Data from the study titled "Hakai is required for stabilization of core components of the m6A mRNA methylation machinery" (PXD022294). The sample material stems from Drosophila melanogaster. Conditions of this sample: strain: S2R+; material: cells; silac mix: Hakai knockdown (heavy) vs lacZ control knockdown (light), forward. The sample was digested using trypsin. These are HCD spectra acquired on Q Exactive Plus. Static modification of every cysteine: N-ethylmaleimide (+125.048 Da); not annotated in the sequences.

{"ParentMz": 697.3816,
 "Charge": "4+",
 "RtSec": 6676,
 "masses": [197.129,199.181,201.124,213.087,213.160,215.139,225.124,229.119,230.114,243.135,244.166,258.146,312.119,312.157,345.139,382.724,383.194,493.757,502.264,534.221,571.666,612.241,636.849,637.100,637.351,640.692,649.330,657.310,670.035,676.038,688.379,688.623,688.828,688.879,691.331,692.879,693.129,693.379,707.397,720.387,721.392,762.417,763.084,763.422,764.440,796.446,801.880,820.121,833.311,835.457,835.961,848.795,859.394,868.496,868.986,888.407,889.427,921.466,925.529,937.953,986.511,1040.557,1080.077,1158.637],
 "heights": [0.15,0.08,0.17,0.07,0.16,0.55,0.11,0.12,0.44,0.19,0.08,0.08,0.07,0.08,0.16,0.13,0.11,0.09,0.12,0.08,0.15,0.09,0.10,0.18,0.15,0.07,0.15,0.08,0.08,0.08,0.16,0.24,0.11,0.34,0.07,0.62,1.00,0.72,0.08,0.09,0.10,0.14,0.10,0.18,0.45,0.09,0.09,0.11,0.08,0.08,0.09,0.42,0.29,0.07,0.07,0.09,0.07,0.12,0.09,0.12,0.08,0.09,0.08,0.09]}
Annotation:
m/z 230.114: y2+
m/z 502.264: y5+
m/z 649.330: y6+
m/z 762.417: y7+
m/z 986.511: y9+
m/z 493.757: y9++
m/z 721.392: y13++
m/z 1080.077: y19++
m/z 720.387: y19+++
m/z 763.084: y20+++
m/z 848.795: y23+++
m/z 636.849: y23++++
m/z 243.135: b2+
m/z 213.087: y2-NH3+
m/z 225.124: b2-H2O+
m/z 312.157: b3-H2O+
m/z 383.194: b4-H2O+
m/z 835.457: b15-H2O++
m/z 215.139: a2+
m/z 692.879: precursor-H2O++++
m/z 693.129: precursor-NH3++++
m/z 201.124: int(LS)
m/z 213.160: int(VI)
m/z 258.146: int(SAV)
m/z 637.100: y23++++ 13C
m/z 637.351: y23++++ 13C2
m/z 693.379: precursor-NH3++++ 13C
m/z 763.422: y20+++ 13C
m/z 835.961: b15-H2O++ 13C
Peptide call: ELSAVKPHQQQVIQTLHSLFGSKPN
Certainty: fairly confident
Formula: C124H200N36O37
Precursor error: +3.5 ppm
Explained intensity: 60%
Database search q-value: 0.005
Specificity: one end was not made by the enzyme